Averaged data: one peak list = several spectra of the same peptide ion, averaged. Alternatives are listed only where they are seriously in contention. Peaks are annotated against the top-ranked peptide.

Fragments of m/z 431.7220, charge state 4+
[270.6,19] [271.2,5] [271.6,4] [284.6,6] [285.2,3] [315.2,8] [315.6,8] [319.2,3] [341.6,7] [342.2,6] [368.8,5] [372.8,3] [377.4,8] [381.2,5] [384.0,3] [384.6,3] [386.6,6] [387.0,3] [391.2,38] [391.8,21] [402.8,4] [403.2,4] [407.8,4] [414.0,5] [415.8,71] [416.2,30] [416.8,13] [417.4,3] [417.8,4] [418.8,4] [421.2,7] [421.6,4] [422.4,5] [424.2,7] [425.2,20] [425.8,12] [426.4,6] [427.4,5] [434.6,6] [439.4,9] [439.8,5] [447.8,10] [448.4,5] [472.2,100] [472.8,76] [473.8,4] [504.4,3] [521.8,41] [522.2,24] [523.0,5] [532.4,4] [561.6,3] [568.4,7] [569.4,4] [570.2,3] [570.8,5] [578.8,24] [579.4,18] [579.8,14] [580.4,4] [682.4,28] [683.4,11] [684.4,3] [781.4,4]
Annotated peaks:
y8³⁺ 315.6
b6²⁺ 391.2
y7²⁺ 415.8
b3 421.2
b7²⁺ 447.8
y8²⁺ 472.2
y9²⁺ 521.8
b4 568.4
b4+i 569.4
y10²⁺ 578.8
b5 682.4
b5+i 683.4
b6 781.4
Suggested sequence: HWPFNVINDNSRPK
P(correct): 0.90
PTMs: none
Molecular formula: C78H114N24O21
Calculated monoisotopic mass: 1722.8590 Da
Backbone bonds with an ion: 5 of 13
Order taken from the database: H1-P3, N8-K14

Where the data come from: Organism of origin: Danio rerio. Fragmentation type: CID. The fragment scans are low resolution (about ±0.5 m/z).